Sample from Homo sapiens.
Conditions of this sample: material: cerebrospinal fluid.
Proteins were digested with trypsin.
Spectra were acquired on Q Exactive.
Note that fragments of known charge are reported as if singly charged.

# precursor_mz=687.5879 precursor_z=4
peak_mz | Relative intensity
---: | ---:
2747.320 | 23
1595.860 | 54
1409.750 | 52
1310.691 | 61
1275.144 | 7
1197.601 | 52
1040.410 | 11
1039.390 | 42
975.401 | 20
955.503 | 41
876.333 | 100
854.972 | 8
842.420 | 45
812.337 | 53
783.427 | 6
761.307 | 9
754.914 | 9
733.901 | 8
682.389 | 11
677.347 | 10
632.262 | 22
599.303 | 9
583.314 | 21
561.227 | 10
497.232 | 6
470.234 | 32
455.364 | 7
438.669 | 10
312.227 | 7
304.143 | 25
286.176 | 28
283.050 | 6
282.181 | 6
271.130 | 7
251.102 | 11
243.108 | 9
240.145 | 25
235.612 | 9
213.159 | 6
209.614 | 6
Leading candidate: RM[Oxidation]PC[Carbamidomethyl]AEDYLSVVLNQLC[Carbamidomethyl]VLH[Carbamidomethyl]EK
Chance of being right: 0.50
Not ruled out: RM[Oxidation]PC[Carbamidomethyl]AEDYLSVVLNQLC[Carbamidomethyl]VLHE[Carbamidomethyl]K, probability 0.20
The site of the modification is ambiguous.
Observed mass: 2746.322 Da
Peak identities for the first candidate:
* 213.159 = int(VL)
* 240.145 = b2-CH4SO
* 243.108 = int(NQ)
* 286.176 = int(SVV)
* 304.143 = b2
* 312.227 = int(VVL)
* 438.669 = b7++
* 470.234 = y3
* 561.227 = b4
* 583.314 = y4
* 599.303 = y9++
* 632.262 = b5
* 682.389 = y5
* 754.914 = y12++
* 761.307 = b6
* 812.337 = b7-CH4SO
* 842.420 = y6
* 854.972 = y14++
* 876.333 = b7
* 955.503 = y7
* 975.401 = b8-CH4SO
* 1039.390 = b8
* 1197.601 = y9
* 1310.691 = y10
* 1409.750 = y11
* 1595.860 = y13
* 2747.320 = p